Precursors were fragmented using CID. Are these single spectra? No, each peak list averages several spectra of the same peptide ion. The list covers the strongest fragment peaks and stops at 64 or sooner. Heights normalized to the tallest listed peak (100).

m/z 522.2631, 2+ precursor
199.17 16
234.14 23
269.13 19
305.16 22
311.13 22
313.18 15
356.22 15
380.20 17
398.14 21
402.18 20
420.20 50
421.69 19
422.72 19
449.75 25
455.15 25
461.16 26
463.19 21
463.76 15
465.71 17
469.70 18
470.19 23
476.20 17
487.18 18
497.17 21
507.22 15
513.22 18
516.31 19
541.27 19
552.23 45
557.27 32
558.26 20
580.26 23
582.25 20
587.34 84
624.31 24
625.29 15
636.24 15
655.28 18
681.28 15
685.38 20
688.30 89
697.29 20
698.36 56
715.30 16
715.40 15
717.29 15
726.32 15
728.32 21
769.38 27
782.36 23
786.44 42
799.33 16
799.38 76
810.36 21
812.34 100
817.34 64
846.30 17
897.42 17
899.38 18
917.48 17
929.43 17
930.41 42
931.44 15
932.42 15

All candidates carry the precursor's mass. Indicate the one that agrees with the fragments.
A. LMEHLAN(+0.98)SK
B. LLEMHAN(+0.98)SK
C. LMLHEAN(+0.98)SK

LLEMHAN(+0.98)SK, option B. Matching b and y ions: 8 for A, 11 for B and 8 for C.

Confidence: near certain
Annotated peaks:
- 688.30: y6
- 817.34: y7
- 420.20: y4
- 930.41: y8
- 557.27: y5
- 624.31: b5
- 234.14: y2
- 810.36: b7
- 402.18: y4-H2O
- 465.71: y8++
- 897.42: b8
- 199.17: a2
- 799.33: y7-H2O
- 356.22: b3